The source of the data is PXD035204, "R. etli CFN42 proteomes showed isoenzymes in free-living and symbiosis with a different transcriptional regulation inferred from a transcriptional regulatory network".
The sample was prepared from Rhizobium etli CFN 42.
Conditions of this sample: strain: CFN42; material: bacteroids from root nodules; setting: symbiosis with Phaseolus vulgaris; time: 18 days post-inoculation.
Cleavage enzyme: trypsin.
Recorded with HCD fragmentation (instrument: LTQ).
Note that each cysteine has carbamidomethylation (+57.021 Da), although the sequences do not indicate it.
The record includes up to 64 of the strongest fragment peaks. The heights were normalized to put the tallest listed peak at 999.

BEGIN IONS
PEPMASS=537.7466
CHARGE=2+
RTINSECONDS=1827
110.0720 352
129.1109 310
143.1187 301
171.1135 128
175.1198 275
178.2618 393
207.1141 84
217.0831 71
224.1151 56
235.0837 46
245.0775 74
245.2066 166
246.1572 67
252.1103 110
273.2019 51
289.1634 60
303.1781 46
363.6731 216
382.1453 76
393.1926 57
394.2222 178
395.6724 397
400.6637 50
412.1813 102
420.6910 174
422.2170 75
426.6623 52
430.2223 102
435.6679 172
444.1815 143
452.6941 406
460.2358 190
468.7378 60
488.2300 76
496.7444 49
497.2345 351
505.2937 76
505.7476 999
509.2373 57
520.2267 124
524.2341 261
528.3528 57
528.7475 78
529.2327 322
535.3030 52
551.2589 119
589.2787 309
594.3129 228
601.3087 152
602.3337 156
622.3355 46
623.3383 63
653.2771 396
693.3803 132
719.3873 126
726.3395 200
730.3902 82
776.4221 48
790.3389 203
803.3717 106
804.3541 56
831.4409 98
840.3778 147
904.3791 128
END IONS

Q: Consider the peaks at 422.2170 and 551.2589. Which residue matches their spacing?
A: They sit 129.0419 apart, and that matches glutamate (E) (residue mass 129.0426).

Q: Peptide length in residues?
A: Residue count: 9.

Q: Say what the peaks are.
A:
175.1198	y1 +R
246.1572	y2 +A
393.1926	y3 +M[Oxidation]
524.2341	y4 +M
653.2771	y5 +E
790.3389	y6 +H
395.6724	y6(2+)
904.3791	y7 +N
452.6941	y7(2+)
509.2373	y8(2+) +L
171.1135	b2 +GL
422.2170	b4 +NH
551.2589	b5 +E
460.2358	y4-64
589.2787	y5-64
726.3395	y6-64
363.6731	y6-64(2+)
840.3778	y7-64
444.1815	y7-17(2+)
143.1187	a2
394.2222	a4
505.7476	prec-64(2+)
529.2327	prec-17(2+)
110.0720	imm. H

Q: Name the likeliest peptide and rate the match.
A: GLNHEMM[Oxidation]AR
ID confidence: strong, 90%
Competing matches: GLNHEM[Oxidation]MAR [very weak, 5%]
Too few site-determining ions to place the modification firmly.

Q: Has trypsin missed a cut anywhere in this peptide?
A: No, none.

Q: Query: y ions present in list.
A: y1, y2, y3, y4, y5, y6, y7 and y8.

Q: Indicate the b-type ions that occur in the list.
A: b2, b4 and b5.